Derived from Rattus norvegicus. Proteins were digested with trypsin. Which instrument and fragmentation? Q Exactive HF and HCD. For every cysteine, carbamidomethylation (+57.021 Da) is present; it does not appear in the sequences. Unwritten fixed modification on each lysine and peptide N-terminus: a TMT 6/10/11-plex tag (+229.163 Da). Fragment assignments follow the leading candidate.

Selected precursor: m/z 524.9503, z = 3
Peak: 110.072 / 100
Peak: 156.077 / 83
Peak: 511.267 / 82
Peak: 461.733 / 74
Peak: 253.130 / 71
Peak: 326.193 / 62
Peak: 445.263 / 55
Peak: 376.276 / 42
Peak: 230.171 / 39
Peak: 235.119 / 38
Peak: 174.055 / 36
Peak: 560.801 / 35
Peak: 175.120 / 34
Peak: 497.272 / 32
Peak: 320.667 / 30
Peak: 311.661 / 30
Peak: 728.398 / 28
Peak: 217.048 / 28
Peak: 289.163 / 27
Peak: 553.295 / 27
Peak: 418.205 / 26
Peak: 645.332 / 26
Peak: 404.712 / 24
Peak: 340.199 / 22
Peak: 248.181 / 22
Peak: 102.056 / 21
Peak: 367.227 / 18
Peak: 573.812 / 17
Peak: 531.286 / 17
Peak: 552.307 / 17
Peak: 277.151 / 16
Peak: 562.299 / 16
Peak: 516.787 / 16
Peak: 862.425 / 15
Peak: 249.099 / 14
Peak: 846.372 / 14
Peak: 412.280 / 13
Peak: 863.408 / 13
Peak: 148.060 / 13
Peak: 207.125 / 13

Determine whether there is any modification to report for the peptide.
Modifications to report: none.

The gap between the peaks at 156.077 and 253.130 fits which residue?
Taking the difference yields 97.053, in agreement with proline (P), residue mass 97.053.

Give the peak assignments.
y1 156.077 | y2 253.130 | y6(2+) 326.193 | b2 445.263 | b5(2+) 404.712 | b6(2+) 461.733 | b7(2+) 511.267 | b8(2+) 560.801 | y2-H2O 235.119 | imm(E) 102.056 | imm(H) 110.072 | cleaved tag 230.171

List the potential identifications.
SQPHENVVISPH (prob. 0.99)

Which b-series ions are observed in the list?
b2, b5, b6, b7 and b8.

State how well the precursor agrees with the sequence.
The calculated m/z equals 524.9492; accordingly, the error equals +2.0 ppm.